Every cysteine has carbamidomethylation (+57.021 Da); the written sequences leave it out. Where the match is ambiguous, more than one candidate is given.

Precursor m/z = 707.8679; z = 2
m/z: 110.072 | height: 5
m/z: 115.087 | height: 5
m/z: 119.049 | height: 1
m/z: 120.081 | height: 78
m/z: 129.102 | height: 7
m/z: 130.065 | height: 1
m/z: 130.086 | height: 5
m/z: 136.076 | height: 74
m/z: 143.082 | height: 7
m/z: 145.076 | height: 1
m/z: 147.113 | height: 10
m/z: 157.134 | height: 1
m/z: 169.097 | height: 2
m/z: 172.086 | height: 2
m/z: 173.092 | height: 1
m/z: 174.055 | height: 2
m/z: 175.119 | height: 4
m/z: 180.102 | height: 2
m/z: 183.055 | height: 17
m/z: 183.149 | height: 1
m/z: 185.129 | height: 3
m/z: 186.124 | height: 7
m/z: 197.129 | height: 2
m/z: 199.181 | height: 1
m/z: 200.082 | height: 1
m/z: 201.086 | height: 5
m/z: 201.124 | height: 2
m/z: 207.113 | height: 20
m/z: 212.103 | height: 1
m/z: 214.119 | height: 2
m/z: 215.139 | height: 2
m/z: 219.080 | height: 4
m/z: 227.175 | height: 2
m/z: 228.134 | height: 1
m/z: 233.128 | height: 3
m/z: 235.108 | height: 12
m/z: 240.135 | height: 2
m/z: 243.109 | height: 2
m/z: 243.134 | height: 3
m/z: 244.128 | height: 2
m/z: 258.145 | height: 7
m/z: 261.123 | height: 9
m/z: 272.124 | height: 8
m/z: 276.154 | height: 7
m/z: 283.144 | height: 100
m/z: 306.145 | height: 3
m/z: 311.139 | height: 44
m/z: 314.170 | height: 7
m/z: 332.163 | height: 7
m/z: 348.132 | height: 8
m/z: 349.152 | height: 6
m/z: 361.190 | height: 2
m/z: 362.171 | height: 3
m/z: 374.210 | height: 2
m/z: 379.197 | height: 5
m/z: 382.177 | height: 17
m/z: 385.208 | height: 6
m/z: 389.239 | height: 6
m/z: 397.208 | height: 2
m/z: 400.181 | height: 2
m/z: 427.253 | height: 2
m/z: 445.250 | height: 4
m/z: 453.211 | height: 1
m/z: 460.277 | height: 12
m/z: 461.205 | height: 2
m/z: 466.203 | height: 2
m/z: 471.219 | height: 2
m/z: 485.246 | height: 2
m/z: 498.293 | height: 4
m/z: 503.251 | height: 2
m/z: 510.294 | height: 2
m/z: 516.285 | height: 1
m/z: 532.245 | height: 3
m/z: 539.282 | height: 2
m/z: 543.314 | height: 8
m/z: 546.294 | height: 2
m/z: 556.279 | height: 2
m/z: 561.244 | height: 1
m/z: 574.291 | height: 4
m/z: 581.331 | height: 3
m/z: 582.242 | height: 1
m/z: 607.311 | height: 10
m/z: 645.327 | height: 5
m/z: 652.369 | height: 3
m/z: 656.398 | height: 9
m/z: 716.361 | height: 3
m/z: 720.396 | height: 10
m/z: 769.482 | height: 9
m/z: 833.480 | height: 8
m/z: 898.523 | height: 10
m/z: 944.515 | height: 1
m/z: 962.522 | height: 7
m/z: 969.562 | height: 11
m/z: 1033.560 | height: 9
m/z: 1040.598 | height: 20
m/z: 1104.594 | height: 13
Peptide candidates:
* FYAAELLM[+15.9949]ALEK (0.99)
Chemical formula: C66H103N13O19S; Calculated monoisotopic mass: 1413.7214 Da; Error: -0.1 ppm; Bond coverage: 10 of 11; Observed mass: 1413.721 Da
Peak labels: y(1) at 147.113, y(2) at 276.154, y(3) at 389.239, y(4) at 460.277, y(5) at 607.311, y(6) at 720.396, y(7) at 833.480, y(8) at 962.522, y(9) at 1033.560, y(10) at 1104.594, b(2) at 311.139, b(3) at 382.177, b(4) at 453.211, y(1)-H2O at 129.102, y(1)-NH3 at 130.086, y(2)-H2O at 258.145, y(5)-CH4SO at 543.314, y(6)-CH4SO at 656.398, y(7)-CH4SO at 769.482, y(8)-CH4SO at 898.523, y(8)-H2O at 944.515, y(9)-CH4SO at 969.562, y(10)-CH4SO at 1040.598, a(2) at 283.144, internal-AA-CO at 115.087, internal-AA at 143.082, internal-AL-CO at 157.134, internal-AE-CO at 173.092, internal-AL at 185.129, internal-LL-CO at 199.181, internal-AE at 201.086, internal-YA-CO at 207.113, internal-EL-CO at 215.139, internal-M[+15.9949]A at 219.080, internal-LL at 227.175, internal-YA at 235.108, internal-EL at 243.134, internal-AAE at 272.124, internal-YAA at 306.145, internal-AEL at 314.170, internal-LM[+15.9949]A at 332.163, internal-LLM[+15.9949] at 374.210, internal-AAEL at 385.208, internal-AELL at 427.253, internal-LLM[+15.9949]A at 445.250, internal-M[+15.9949]ALE at 461.205, internal-ELLM[+15.9949] at 503.251, imm F at 120.081, imm Y at 136.076

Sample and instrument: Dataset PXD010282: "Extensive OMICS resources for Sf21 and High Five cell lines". The study's record names Spodoptera frugiperda and Trichoplusia ni. Conditions of this sample: strain: Sf21; material: cells; extract: tryptic peptides, high pH reversed-phase prefractionated; method: MaxQuant Andromeda peak list, HCD FTMS. Proteolytic enzyme: trypsin. Fragments with a clear isotope pattern were recalculated as singly charged ions.